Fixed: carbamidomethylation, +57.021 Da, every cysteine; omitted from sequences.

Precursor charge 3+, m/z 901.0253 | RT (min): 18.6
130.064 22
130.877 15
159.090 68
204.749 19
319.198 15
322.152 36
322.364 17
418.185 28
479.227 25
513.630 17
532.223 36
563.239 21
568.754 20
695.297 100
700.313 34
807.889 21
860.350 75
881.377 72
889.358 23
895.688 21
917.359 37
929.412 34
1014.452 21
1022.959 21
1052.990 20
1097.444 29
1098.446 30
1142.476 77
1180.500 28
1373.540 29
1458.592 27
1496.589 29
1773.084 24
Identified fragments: 319.20 y3 +TAK | 479.23 y4 +C | 695.30 y6 +SE | 881.38 y7 +W | 1097.44 y9 +SE | 1373.54 y11 +EM[+15.9949] | 418.19 b3 +TCR | 532.22 b4 +N | 700.31 b6 +PA | 860.35 b7 +C | 917.36 b8 +G | 1142.48 b10 +PQ | 563.24 b10-NH3(2+) | 159.09 imm W | 1098.45 y9 M+1
Top hit: TCRNPACGPQWEM[+15.9949]SEWSECTAK, probability 98%
Modified residues: oxidation on M13
Formula: C110H165N33O39S4
Monoisotopic mass: 2700.0825 Da
Precursor mass error: -10.5 ppm
Share of listed intensity explained: 62%
Protein match: ADAMTS-like protein 2 (Adamtsl2, Q7TSK7)
Location: 685-706
Protein's organism: Mus musculus
Measured neutral mass: 2700.054 Da

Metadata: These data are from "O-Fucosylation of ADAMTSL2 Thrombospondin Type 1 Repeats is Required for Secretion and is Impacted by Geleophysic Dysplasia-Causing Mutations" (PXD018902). The sample is from Mus musculus. Digestion of the proteins employed trypsin. Acquisition: HCD on Q Exactive.